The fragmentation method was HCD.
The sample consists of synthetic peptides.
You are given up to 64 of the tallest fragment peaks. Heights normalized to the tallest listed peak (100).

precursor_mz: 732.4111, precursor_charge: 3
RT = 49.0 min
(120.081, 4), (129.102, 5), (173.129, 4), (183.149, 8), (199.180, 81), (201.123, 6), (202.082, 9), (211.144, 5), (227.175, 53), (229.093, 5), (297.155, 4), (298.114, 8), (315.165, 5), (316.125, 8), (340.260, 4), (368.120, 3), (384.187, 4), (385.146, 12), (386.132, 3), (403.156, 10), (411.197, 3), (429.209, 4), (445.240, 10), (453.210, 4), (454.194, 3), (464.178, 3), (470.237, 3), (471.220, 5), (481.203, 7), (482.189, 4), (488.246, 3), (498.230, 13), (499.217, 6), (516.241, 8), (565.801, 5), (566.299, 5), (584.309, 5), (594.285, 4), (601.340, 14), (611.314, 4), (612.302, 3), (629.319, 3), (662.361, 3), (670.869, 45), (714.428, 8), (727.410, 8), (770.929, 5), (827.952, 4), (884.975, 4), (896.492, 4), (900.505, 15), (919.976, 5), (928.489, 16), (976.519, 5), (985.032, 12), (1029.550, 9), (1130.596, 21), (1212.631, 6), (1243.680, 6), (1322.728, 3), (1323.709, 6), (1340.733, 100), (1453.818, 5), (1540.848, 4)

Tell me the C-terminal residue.
It is lysine (K).

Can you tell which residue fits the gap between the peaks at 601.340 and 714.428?
With a residue mass of 113.084, leucine or isoleucine (L/I) matches the gap of 113.088.

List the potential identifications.
IIISNNSLPITEWIRPNSK
ID confidence: 99%

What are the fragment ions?
mz,ion
1340.733,y11
199.180,a2
227.175,b2
670.869,y11^2+
1130.596,y9
928.489,y16^2+
900.505,y7
601.340,y5
985.032,y17^2+
403.156,internal SNNS
445.240,y4
202.082,internal SN
1029.550,y8
727.410,y12^2+
714.428,y6
316.125,internal SNN
183.149,internal LP-28
298.114,internal SNN-18
1323.709,y11-17
201.123,internal IS
1243.680,y10
566.299,y9^2+ iso1
129.102,y1-18
919.976,y16-17^2+
976.519,y17-17^2+
584.309,y5-17
1453.818,y12
229.093,internal NN
211.144,internal LP
315.165,internal ISN
770.929,y13^2+
565.801,y9^2+
884.975,y15^2+
297.155,internal ISN-18
1540.848,y13
173.129,internal IS-28
340.260,b3
429.209,internal ISNN
827.952,y14^2+
1322.728,y11-18
662.361,y11-17^2+

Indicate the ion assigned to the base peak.
Assignment for m/z 1340.733: y11, i.e. the last 11 residues (PITEWIRPNSK), charge 1+.

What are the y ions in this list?
y4, y5, y6, y7, y8, y9, y10, y11, y12, y13, y14, y15, y16 and y17.

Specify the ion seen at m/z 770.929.
The peak at m/z 770.929 is the ion y13^2+, which here means the last 13 residues (SLPITEWIRPNSK), charge 2+.

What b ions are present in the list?
b2 and b3.